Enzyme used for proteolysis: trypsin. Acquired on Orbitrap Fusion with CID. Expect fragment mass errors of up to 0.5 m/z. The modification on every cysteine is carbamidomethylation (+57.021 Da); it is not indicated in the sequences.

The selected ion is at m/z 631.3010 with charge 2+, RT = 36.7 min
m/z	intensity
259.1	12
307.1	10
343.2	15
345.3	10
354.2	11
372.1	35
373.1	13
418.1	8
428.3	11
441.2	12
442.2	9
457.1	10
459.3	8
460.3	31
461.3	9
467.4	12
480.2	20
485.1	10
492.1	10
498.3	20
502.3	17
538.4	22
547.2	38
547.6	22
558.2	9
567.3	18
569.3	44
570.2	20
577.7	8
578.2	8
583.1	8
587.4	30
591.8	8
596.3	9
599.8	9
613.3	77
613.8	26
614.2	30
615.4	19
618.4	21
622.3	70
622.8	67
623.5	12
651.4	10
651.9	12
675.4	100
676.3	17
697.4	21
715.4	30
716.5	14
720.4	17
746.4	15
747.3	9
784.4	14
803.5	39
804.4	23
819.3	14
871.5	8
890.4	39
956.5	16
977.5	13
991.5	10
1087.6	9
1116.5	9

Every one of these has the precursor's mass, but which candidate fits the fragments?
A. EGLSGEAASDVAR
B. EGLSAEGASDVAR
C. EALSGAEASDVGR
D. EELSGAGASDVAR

D; EELSGAGASDVAR. Looking at matched b and y ions, we get 7 for A, 10 for B, 2 for C and 15 for D.

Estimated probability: 0.99
Marked peaks: 675.4 = y7, 622.3 = precursor-H2O++, 569.3 = b6-H2O, 803.5 = y9, 890.4 = y10, 547.2 = y5, 372.1 = b3, 460.3 = y4, 587.4 = b6, 715.4 = b8, 804.4 = y9 isotope, 697.4 = b8-H2O, 618.4 = y6, 498.3 = b5-H2O, 570.2 = b6-H2O isotope, 676.3 = y7 isotope, 502.3 = y11++, 746.4 = y8, 716.5 = b8 isotope, 784.4 = b9-H2O, 373.1 = b3 isotope, 441.2 = b4-H2O, 259.1 = b2, 354.2 = b3-H2O, 345.3 = y3, 1087.6 = b12, 747.3 = y8 isotope, 461.3 = y4 isotope, 459.3 = b4